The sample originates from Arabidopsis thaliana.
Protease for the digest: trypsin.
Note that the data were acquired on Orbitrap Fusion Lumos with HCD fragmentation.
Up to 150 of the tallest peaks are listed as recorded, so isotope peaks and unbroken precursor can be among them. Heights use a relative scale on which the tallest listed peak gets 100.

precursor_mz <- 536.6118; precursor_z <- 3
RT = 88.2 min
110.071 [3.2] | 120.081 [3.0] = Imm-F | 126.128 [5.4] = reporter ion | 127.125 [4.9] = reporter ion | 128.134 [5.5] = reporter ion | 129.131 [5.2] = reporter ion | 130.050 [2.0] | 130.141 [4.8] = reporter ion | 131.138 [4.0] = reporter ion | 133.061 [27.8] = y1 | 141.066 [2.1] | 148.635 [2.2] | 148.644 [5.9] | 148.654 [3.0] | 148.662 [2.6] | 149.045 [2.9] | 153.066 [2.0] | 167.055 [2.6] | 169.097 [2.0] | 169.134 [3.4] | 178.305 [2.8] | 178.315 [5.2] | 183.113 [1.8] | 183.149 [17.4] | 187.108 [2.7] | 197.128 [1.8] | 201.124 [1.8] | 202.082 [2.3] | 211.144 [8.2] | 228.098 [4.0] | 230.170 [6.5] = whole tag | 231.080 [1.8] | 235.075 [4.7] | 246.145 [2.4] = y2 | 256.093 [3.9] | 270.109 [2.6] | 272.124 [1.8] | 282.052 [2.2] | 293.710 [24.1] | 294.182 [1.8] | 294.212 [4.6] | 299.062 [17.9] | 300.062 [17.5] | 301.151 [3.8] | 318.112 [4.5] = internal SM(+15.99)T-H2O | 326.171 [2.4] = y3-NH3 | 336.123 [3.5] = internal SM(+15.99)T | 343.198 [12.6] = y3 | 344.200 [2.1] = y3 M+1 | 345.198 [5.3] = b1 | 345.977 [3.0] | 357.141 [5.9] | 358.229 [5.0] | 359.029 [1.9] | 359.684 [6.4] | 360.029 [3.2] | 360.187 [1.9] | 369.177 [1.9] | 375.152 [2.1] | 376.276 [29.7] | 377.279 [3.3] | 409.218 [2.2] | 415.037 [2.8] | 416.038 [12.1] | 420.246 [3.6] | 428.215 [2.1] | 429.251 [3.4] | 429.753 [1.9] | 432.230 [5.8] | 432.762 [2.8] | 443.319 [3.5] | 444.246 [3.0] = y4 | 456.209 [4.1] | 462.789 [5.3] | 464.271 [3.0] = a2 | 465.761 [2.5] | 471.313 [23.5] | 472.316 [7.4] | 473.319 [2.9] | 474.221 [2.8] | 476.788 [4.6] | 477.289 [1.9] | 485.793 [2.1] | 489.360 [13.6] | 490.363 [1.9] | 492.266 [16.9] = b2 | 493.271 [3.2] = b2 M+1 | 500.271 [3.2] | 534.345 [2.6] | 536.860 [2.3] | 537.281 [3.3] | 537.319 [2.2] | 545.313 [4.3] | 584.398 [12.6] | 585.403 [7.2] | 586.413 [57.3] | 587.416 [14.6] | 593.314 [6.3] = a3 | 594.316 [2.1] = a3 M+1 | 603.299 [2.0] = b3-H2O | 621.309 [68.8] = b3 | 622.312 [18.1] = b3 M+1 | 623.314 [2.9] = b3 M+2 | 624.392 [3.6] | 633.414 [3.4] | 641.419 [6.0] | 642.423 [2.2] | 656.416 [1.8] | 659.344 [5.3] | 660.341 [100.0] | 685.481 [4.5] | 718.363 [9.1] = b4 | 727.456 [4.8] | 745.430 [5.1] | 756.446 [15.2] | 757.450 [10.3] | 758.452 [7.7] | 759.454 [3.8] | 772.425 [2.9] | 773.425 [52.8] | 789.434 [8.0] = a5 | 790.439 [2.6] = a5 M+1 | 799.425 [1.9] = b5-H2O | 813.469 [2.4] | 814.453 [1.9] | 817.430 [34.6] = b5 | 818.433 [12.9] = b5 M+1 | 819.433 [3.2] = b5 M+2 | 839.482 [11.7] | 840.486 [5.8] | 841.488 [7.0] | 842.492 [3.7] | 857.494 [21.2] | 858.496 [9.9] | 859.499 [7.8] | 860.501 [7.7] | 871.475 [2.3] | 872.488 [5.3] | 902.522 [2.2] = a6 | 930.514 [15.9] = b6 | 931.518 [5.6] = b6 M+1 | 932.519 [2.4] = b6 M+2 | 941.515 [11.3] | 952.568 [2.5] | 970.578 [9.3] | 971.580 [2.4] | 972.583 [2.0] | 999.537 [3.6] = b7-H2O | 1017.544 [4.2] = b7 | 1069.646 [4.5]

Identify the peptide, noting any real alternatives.
- (+229.16)-DFEPVLSM(+15.99)TPLN, probability 99%

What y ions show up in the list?
y1, y2, y3 and y4.

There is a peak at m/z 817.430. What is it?
m/z 817.430 corresponds to b5, i.e. the first 5 residues (DFEPV), charge 1+.

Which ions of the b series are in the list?
b1, b2, b3, b4, b5, b6 and b7.

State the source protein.
Photosystem II CP43 reaction center protein (psbC, P56778), residues 462 to 473.